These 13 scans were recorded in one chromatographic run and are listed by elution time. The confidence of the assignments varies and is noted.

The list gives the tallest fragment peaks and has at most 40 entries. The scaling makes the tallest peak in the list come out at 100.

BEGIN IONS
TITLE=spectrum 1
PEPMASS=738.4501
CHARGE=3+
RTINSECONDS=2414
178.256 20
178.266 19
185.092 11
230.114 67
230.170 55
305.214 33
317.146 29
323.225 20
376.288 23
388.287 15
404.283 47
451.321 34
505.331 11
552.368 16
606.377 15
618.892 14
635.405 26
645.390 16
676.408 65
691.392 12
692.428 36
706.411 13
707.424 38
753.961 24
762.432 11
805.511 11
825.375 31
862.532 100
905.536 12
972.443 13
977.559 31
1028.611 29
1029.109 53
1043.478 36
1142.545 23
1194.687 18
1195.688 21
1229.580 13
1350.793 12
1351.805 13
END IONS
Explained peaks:
185.092,int. PS
305.214,intact tag
376.288,a1
404.283,b1
451.321,y1
505.331,b2
606.377,b3
618.892,b6++
635.405,y3
645.390,int. PK(tmtpro)N(deam)
676.408,b7++
692.428,y4
707.424,b4
753.961,y9++
805.511,y5
862.532,y6
905.536,y12++
977.559,y7
1351.805,b7
Possible identities:
* (tmtpro)-VTTTPK(tmtpro)N(deam)GLGPSK(tmtpro) | 99%
Monoisotopic mass: 2212.3249 Da
Backbone bonds with an ion: 10 of 12
Species: Mus musculus
Residues whose order the peaks leave open: P5-K6, P11-S12

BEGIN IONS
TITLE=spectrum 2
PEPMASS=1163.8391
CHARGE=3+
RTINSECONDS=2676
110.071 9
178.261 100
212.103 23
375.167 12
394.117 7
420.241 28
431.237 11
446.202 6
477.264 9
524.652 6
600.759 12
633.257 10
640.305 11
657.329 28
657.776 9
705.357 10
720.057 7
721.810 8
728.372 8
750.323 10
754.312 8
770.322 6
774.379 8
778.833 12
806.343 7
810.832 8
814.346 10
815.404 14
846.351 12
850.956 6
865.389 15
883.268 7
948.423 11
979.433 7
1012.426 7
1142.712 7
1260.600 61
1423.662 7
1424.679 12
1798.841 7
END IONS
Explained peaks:
110.071,immonium H
212.103,int. PN
375.167,int. PNY
420.241,b1
431.237,y3
446.202,int. APNY
477.264,b2
640.305,y5-NH3
657.329,y5
705.357,b4
728.372,y6
810.832,b12++
815.404,y7
846.351,b13++
865.389,b5
948.423,b6-CH4SO
1012.426,b6
1260.600,y11
1423.662,y12
Possible identities:
* (tmtpro)-DGPMC(cam)M(ox)HDNQGGAPNYYPNSFSAPEQQR via the M+1 peak | 80%
* (tmtpro)-DGPMC(cam)M(ox)HDNQGGAPN(deam)YYPNSFSAPEQQR | 10%
The extra dalton could be deamidation or an isotope peak.
Species: Mus musculus

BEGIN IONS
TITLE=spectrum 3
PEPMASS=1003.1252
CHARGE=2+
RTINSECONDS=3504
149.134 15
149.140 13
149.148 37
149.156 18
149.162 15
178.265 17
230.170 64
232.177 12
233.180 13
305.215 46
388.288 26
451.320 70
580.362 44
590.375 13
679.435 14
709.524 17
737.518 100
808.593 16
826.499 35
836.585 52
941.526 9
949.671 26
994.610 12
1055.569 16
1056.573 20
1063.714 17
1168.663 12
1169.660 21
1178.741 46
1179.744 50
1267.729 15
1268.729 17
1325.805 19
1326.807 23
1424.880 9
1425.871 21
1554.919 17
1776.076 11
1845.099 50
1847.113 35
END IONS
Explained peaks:
305.215,intact tag
451.320,y1
580.362,y2
679.435,y3
709.524,a1
737.518,b1
808.593,a2
826.499,y4
836.585,b2
941.526,y5
949.671,b3
1055.569,y6
1056.573,y6 13C
1063.714,b4
1168.663,y7
1169.660,y7 13C
1178.741,b5
1179.744,b5 13C
1267.729,y8
1268.729,y8 13C
1325.805,b6
1326.807,b6 13C
1424.880,b7
1425.871,b7 13C
Possible identities:
* (tmtpro)-K(tmtpro)VINDFVEK(tmtpro) via the M+1 peak | 99%
Monoisotopic mass: 2003.2237 Da
Backbone bonds with an ion: 8 of 8
Residues whose order the peaks leave open: none

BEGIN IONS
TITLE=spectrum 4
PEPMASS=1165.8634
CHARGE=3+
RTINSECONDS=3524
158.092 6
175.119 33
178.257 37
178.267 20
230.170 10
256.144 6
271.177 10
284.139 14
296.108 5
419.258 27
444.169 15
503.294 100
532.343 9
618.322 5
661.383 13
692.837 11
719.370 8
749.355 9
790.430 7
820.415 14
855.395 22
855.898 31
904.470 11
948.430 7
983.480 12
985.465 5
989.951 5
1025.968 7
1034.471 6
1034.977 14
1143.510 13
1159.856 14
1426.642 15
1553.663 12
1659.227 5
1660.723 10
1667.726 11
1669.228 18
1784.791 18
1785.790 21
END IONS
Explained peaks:
158.092,y1-NH3
175.119,y1
256.144,int. PW-CO
271.177,y2-NH3
284.139,int. PW
419.258,b1
444.169,int. PWC(cam)
503.294,y4
532.343,b2
618.322,y5
661.383,b3
719.370,y6
749.355,b9++
790.430,b4
820.415,y7
855.395,b11++
855.898,b11++ 13C
904.470,b5
948.430,b13++
983.480,y8
989.951,b14-H2O++
1025.968,b15-NH3++
1034.471,b15++
1034.977,b15++ 13C
1143.510,y9
1426.642,y11
1784.791,y15
1785.790,y15 13C
Possible identities:
* (tmtpro)-NLEENYC(cam)RNPDGETAPWC(cam)YTTDSQLR via the M+2 peak | 98%
Monoisotopic mass: 3492.5635 Da
Backbone bonds with an ion: 16 of 25
Species: Mus musculus
Residues whose order the peaks leave open: Y6-N9, P10-D11, G12-E13, T14-A15, P16-W17, S23-L25

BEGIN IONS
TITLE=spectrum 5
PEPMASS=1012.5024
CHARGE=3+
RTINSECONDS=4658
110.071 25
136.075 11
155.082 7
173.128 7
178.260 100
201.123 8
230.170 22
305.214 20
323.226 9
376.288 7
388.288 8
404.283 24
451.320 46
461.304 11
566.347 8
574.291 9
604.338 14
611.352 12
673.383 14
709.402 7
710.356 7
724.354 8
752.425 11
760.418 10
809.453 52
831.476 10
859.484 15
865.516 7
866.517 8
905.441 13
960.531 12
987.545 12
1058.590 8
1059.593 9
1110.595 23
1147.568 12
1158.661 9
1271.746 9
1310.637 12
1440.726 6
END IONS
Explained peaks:
110.071,immonium H
136.075,immonium Y
155.082,int. GP
305.214,intact tag
376.288,a1
404.283,b1
451.320,y1
461.304,b2
611.352,y2
673.383,b4
724.354,b10++
760.418,b5
809.453,y4
859.484,b6
987.545,b7
1110.595,y7
1147.568,b8
1310.637,b9
1440.726,y10
Possible identities:
* (tmtpro)-VGPDSVQC(cam)YHFGWSPGFPTC(cam)K(tmtpro) via the M+1 peak | 99%
Monoisotopic mass: 3033.4763 Da
Backbone bonds with an ion: 14 of 20
Species: Mus musculus
Residues whose order the peaks leave open: P3-D4, G12-S14, P15-F17, P18-T19

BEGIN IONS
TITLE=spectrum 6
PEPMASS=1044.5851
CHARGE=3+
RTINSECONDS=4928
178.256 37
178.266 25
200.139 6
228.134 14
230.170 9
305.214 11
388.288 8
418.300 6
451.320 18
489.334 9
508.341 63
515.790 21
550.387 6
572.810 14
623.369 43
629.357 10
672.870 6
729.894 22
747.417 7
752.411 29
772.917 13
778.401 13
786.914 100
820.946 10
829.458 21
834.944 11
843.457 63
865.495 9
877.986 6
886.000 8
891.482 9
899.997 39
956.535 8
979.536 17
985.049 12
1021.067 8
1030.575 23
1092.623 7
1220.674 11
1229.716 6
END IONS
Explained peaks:
200.139,int. NI-CO
228.134,int. NI
305.214,intact tag
451.320,y1
508.341,y2
515.790,b6++
572.810,b7++
623.369,y3
629.357,b8++
672.870,b9++
729.894,b10++
752.411,y4
778.401,b11-NH3++
786.914,b11++
834.944,b12-NH3++
843.457,b12++
865.495,y5
886.000,y14-NH3++
891.482,b13-NH3++
899.997,b13++
956.535,b14++
979.536,y6
985.049,b15++
1030.575,b6
1092.623,y7
1220.674,y9
Possible identities:
* (tmtpro)-FRGHLDNISNNLLIGAINIEN(deam)GK(tmtpro) | 99%
Monoisotopic mass: 3130.7384 Da
Backbone bonds with an ion: 17 of 22
Species: Mus musculus
Residues whose order the peaks leave open: F1-D6

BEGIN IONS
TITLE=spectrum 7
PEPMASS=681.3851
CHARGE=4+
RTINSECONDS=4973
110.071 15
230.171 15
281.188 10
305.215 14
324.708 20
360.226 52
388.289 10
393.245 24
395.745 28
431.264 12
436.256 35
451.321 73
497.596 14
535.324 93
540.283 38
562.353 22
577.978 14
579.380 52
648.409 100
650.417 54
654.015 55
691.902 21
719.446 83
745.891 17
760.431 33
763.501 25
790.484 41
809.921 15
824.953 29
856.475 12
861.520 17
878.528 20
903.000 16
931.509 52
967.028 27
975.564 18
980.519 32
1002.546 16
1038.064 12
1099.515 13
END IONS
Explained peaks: none
Possible identities: no confident match

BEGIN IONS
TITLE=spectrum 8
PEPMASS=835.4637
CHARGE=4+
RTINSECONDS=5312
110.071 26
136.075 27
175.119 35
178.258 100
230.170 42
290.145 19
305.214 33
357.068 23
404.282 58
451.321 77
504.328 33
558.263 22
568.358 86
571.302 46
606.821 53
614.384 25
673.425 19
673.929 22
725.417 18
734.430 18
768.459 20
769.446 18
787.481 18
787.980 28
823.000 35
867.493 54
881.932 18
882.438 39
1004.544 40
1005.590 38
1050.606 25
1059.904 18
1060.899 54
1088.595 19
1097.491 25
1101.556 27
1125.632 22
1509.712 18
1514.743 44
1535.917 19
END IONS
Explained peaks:
136.075,immonium Y
175.119,y1
290.145,y2
305.214,intact tag
504.328,b4++
558.263,y4-NH3
568.358,b5++
673.425,b7++
673.929,b7++ 13C
787.481,b9++
787.980,b9++ 13C
823.000,b10++
881.932,y15++
882.438,y15++ 13C
1097.491,y9-NH3
Possible identities:
* (tmtpro)-NK(tmtpro)GVQPLLDAVTTYLPSPEEREDR via the M+3 peak | 90%
Monoisotopic mass: 3334.8018 Da
Backbone bonds with an ion: 7 of 23
Species: Mus musculus
Residues whose order the peaks leave open: N1-V4, P6-L7, L8-D9, V11-E22

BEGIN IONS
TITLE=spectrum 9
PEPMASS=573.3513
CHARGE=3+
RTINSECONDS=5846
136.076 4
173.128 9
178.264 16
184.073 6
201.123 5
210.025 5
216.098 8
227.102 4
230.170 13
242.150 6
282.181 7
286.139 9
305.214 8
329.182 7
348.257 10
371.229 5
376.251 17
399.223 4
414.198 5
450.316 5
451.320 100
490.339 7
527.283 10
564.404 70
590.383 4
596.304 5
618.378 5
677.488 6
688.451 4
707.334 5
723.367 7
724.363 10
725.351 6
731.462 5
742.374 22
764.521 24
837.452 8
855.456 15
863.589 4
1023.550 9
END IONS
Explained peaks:
173.128,int. SL-CO
201.123,int. SL
216.098,int. QS
242.150,int. LQ
286.139,b3
305.214,intact tag
329.182,int. LQS
371.229,a4
399.223,b4
414.198,int. GDLQ
451.320,y1
527.283,b5
564.404,y2
596.304,b6-H2O
677.488,y3
724.363,b7-H2O
725.351,b7-NH3
742.374,b7
764.521,y4
837.452,b8-H2O
855.456,b8
863.589,y5
1023.550,b10-H2O
Possible identities:
* IGDLQSQIVSLLK(tmtpro) | 99%
Monoisotopic mass: 1717.0310 Da
Backbone bonds with an ion: 9 of 12
Species: Mus musculus
Residues whose order the peaks leave open: I1-D3, S6-Q7

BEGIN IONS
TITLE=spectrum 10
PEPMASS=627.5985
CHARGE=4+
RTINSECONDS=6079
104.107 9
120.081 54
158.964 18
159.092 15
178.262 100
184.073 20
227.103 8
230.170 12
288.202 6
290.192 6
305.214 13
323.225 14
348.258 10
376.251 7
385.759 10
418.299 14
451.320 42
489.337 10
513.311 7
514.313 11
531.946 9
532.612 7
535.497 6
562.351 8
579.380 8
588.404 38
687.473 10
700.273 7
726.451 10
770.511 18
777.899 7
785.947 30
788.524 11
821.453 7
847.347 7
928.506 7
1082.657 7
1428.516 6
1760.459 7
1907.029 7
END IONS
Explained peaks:
120.081,immonium F
227.103,int. PE
290.192,y2++
305.214,intact tag
418.299,b1
451.320,y1
489.337,b2
562.351,y2-NH3
579.380,y2
588.404,b3
687.473,b4
726.451,y3
770.511,b5-H2O
777.899,y11-H2O++
788.524,b5
928.506,y5
1082.657,b7
Possible identities:
* (tmtpro)-IAVVTFFPEN(deam)GVSDFQK(tmtpro) | 90%
Monoisotopic mass: 2506.3605 Da
Backbone bonds with an ion: 10 of 16
Species: Mus musculus
Residues whose order the peaks leave open: P8-V12, S13-D14

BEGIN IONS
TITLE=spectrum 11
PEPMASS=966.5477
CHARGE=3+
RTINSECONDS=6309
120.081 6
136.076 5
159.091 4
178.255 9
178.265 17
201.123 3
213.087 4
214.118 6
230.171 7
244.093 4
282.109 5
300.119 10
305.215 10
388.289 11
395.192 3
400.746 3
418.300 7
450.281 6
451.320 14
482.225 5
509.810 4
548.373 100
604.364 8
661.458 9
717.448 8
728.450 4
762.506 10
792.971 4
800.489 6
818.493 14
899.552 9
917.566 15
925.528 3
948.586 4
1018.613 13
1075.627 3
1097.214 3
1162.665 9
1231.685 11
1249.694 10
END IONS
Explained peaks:
159.091,immonium W
201.123,int. TV
213.087,int. PD
282.109,int. SPD-H2O
300.119,int. SPD
305.215,intact tag
418.300,b1
451.320,y1
548.373,y2
604.364,b3
661.458,y3
717.448,b4
762.506,y4
800.489,b5-H2O
818.493,b5
899.552,b6-H2O
917.566,b6
948.586,y5
1018.613,b7
1075.627,b8
1162.665,b9
1231.685,b10-H2O
1249.694,b10
Possible identities:
* (tmtpro)-LGELTVTGSSPDSLSLSWTIPK(tmtpro) via the M+1 peak | 99%
Monoisotopic mass: 2895.6090 Da
Backbone bonds with an ion: 14 of 21
Residues whose order the peaks leave open: G2-E3, P11-S17

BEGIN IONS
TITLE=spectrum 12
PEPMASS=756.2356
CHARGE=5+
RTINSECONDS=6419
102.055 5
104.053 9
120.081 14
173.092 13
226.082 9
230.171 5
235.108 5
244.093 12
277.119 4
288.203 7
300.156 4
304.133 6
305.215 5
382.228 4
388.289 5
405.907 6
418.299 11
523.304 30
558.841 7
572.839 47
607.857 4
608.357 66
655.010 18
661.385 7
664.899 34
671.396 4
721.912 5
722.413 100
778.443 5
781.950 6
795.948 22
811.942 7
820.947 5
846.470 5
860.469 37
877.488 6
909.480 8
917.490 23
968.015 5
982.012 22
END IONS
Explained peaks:
102.055,immonium E
104.053,immonium M
288.203,y2
305.215,intact tag
418.299,b1
661.385,b3
671.396,y9++
778.443,y11++
811.942,b9-H2O++
820.947,b9++
877.488,b10++
909.480,y8
Possible identities:
* (tmtpro)-IENMEDK(tmtpro)ATLILQIVDK(tmtpro)PSPPQDIR via the M+1 peak | 85%
Monoisotopic mass: 3775.1375 Da
Backbone bonds with an ion: 8 of 24
Species: Mus musculus
Residues whose order the peaks leave open: E2-N3, M4-T9, I11-I14, V15-D16, P18-D23, I24-R25

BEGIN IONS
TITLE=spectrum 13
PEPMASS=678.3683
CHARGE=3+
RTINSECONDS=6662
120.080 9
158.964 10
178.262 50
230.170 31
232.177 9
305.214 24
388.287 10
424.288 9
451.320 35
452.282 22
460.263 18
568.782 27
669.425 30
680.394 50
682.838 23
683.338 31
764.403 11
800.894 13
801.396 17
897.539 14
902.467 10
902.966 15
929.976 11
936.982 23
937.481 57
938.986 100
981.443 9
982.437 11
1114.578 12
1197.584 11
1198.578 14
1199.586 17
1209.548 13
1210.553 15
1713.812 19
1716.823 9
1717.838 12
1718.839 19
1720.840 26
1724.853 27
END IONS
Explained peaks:
120.080,immonium F
305.214,intact tag
424.288,a1
451.320,y1
452.282,b1
669.425,y3
680.394,b3
897.539,y5
Possible identities:
* (tmtpro)-FLDTAFDLDAFK(tmtpro) + a sodium ion in place of a proton (+21.982 Da) (site open) | 40%

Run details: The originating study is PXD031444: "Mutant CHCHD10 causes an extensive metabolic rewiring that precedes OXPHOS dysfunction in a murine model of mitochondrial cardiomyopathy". Source organism: Mus musculus. Proteins were subjected to digestion with trypsin. Tandem mass spectra were obtained on Orbitrap Fusion Lumos by means of HCD fragmentation.